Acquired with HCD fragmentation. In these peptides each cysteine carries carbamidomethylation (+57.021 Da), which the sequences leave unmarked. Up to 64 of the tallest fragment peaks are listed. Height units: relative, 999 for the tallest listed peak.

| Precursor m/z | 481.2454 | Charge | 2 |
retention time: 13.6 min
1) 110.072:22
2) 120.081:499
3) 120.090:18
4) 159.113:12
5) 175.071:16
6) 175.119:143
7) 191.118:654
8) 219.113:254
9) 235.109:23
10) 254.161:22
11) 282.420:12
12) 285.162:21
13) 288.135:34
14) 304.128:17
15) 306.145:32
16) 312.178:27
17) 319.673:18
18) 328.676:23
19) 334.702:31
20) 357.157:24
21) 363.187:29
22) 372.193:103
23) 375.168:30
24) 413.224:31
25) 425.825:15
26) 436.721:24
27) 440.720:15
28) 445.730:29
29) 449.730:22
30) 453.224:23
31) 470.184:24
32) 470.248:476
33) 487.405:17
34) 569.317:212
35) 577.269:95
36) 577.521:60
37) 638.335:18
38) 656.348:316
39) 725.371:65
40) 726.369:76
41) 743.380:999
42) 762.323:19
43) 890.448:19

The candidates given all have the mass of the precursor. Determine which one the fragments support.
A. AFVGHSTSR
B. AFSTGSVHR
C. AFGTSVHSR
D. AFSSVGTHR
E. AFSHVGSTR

D
b and y ions that find a matching peak: 6 for A, 10 for B, 6 for C, 14 for D and 9 for E.

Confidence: 99%
Explained peaks: 175.119: y1 | 312.178: y2 | 413.224: y3 | 470.248: y4 | 569.317: y5 | 285.162: y5^2 | 656.348: y6 | 328.676: y6^2 | 743.380: y7 | 372.193: y7^2 | 890.448: y8 | 445.730: y8^2 | 219.113: b2 | 306.145: b3 | 453.224: y4-NH3 | 638.335: y6-H2O | 319.673: y6-H2O^2 | 725.371: y7-H2O | 363.187: y7-H2O^2 | 436.721: y8-H2O^2 | 288.135: b3-H2O | 375.168: b4-H2O | 191.118: a2 | 175.071: internal SS | 235.109: internal FS | 110.072: immonium H | 120.081: immonium F